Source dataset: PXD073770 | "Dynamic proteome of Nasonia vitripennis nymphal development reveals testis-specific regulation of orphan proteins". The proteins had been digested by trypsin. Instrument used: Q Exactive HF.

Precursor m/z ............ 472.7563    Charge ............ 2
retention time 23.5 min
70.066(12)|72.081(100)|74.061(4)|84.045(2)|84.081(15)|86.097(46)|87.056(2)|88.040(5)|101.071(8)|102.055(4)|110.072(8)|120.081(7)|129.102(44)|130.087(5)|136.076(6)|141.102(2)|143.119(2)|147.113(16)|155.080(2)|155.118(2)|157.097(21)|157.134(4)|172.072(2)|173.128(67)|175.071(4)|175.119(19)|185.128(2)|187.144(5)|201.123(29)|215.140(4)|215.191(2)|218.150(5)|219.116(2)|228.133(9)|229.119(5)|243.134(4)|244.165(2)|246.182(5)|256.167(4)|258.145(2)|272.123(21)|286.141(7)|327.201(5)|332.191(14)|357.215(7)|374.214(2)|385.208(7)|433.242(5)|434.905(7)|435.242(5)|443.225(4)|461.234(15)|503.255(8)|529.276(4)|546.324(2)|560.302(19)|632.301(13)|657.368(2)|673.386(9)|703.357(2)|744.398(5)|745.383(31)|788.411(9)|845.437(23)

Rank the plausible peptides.
1. VGDLVEGQK, confident

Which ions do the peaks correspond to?
y1 147.113
y3 332.191
y4 461.234
y5 560.302
y6 673.386
y7 788.411
y8 845.437
b2 157.097
b3 272.123
b4 385.208
y1-NH3 130.087
y2-NH3 258.145
y4-H2O 443.225
a2 129.102
a4 357.215
internal DL-CO 201.123
internal DL 229.119
internal GDL 286.141
immonium V 72.081
immonium E-H2O 84.045
immonium K-NH3 84.081
immonium L/I 86.097
immonium D 88.040
immonium Q 101.071
immonium E 102.055